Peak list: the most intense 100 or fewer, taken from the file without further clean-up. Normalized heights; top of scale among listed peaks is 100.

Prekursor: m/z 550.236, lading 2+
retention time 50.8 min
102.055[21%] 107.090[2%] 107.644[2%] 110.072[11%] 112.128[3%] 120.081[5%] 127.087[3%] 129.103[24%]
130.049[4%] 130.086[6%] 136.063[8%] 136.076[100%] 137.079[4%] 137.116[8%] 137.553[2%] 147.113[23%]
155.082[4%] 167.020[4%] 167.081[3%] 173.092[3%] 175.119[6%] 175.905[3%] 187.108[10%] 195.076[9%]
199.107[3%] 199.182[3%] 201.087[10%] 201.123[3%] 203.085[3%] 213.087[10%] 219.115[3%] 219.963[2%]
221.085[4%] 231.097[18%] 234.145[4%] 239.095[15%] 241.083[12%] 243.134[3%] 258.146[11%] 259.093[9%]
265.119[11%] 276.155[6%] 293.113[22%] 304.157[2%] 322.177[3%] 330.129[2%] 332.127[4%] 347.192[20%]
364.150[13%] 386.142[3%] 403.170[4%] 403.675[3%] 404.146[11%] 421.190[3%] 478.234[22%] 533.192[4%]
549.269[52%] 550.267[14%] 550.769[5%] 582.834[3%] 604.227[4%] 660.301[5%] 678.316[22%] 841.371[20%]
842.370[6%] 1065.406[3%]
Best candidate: EQ[Deamidated]YEAMAEK [0.99]
Modified residues: deamidation on Q2
Chemical formula: C46H70N10O19S
Share of listed intensity explained: 64%
From protein: Keratin, type I cytoskeletal 15 (KRT15, P19012)
Residues: 280-288
Order not shown by the fragments: E1-Q2, E4-A5
Interpreted peaks: {"102.055": "a1", "129.103": "y1-H2O", "130.086": "y1-NH3", "136.076": "Y immonium", "137.079": "Y immonium isotope", "147.113": "y1", "173.092": "internal-EA-CO", "201.087": "internal-EA", "203.085": "internal-AM", "231.097": "a2", "241.083": "b2-H2O", "258.146": "y2-H2O", "259.093": "b2", "265.119": "internal-Q[Deamidated]Y-CO", "276.155": "y2", "293.113": "internal-Q[Deamidated]Y", "332.127": "internal-EAM", "347.192": "y3", "364.150": "internal-YEA", "404.146": "b3-H2O", "421.190": "y7++", "478.234": "y4", "533.192": "b4-H2O", "604.227": "b5-H2O", "660.301": "y6-H2O", "678.316": "y6", "841.371": "y7", "842.370": "y7 isotope"}

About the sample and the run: The sample is from Homo sapiens. Recorded for this sample: material: prostate tissue, FFPE radical prostatectomy; method: Super-SILAC spike-in standard, Q Exactive; extract: whole cell protein extract, FASP digest, SAX fractionation. The enzyme used for digestion was trypsin. Fragmentation type: HCD.